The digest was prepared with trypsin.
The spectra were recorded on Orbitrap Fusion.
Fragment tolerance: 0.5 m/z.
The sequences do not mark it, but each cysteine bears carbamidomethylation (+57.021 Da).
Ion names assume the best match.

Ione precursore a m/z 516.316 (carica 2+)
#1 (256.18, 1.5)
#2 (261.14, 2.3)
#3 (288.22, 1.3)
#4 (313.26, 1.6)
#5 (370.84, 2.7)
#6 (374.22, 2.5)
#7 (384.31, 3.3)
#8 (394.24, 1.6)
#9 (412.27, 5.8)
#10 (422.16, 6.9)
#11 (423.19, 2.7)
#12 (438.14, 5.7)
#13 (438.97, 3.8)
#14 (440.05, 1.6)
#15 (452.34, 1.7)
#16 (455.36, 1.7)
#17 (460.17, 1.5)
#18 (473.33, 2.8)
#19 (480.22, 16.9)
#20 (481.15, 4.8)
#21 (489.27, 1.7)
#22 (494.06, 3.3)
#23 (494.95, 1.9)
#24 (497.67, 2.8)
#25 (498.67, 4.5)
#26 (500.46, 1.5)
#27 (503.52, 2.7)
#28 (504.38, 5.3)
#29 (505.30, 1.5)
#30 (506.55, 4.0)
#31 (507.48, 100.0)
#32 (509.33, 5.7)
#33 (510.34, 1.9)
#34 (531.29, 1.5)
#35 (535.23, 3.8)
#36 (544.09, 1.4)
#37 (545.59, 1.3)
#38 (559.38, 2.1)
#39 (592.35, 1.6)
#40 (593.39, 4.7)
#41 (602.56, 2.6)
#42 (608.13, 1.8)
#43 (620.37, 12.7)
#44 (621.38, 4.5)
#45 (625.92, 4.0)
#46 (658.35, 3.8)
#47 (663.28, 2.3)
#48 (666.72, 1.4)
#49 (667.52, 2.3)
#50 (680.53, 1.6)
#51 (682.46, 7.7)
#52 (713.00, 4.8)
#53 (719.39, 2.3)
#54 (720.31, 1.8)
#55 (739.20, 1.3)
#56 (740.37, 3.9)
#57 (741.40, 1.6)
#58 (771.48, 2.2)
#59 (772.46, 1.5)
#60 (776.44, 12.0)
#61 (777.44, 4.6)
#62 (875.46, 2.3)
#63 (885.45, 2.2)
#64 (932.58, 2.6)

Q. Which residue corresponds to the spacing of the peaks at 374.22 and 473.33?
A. The residue mass of valine (V) is 99.07, which matches the gap of 99.11.

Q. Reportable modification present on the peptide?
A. No.

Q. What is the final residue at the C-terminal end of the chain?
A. Residue: lysine (K).

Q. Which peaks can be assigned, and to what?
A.
mz,ion
261.14,y2+
374.22,y3+
412.27,b5+
473.33,y4+
507.48,prec-H2O++
559.38,b6+
620.37,y5+
621.38,y5+ isotope
658.35,b7+
719.39,y6+
771.48,b8+
776.44,y7+
777.44,y7+ isotope
875.46,y8+
885.45,b9+
932.58,y9+

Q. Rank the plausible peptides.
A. VGVGVFVLNK
Probability correct: 99%

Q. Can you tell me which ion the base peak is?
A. That's prec-H2O++ at m/z 507.48, in other words the whole peptide after loss of water.

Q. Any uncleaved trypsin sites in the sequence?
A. No site was missed.

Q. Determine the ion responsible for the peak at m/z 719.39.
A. The ion at m/z 719.39 is y6+, corresponding to the last 6 residues (VFVLNK), charge 1+.